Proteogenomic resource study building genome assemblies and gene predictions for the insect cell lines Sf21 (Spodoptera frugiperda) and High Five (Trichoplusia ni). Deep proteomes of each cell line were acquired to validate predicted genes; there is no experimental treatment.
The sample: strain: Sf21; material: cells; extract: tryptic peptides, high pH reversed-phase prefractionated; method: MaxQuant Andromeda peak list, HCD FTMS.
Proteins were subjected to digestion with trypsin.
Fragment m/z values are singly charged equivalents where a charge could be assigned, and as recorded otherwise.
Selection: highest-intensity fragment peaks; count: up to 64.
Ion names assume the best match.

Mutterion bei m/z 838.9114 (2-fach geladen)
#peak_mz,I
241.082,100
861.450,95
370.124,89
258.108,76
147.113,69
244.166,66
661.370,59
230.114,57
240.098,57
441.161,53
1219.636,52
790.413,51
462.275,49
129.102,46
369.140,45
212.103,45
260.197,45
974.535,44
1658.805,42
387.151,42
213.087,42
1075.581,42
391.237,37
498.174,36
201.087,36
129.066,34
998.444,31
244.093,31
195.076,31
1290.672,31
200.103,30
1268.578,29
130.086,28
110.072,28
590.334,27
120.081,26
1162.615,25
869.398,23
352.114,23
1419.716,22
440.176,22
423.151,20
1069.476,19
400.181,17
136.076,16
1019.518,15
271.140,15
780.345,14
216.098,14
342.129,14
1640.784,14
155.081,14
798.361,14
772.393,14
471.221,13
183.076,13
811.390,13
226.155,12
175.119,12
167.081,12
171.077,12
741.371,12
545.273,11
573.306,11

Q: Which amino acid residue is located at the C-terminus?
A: Lysine (K)

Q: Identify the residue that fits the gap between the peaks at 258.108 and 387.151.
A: Peak-to-peak difference 129.043; matches glutamate (E), residue mass 129.043.

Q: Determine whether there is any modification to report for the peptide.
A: No, there is none to report.

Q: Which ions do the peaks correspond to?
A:
241.082,b2-NH3
861.450,y8
370.124,b3-NH3
258.108,b2
147.113,y1
661.370,y6
230.114,a2
240.098,b2-H2O
441.161,b4-NH3
1219.636,y12
790.413,y7
462.275,y4
129.102,y1-H2O
369.140,b3-H2O
260.197,y2
974.535,y9
387.151,b3
1075.581,y10
391.237,y3
201.087,internal EA
129.066,internal AG
998.444,b10-H2O
1290.672,y13
200.103,internal AQ
1268.578,b13-H2O
130.086,y1-NH3
590.334,y5
1162.615,y11
869.398,b9-H2O
1419.716,y14
440.176,b4-H2O
1069.476,b11-H2O
400.181,internal AEAQ
271.140,internal AQA
216.098,internal AGS
798.361,b8-H2O
183.076,internal EA-H2O
573.306,y5-NH3

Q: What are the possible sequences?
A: {"QEEAGSTLAEAQAMLK": 0.99}

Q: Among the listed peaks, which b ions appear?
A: b2 and b3.

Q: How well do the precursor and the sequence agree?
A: theoretical_mz=838.9116; error=-0.3 ppm.

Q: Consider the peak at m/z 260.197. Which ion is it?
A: m/z 260.197, ion y2, the last 2 residues (LK), charge 1+.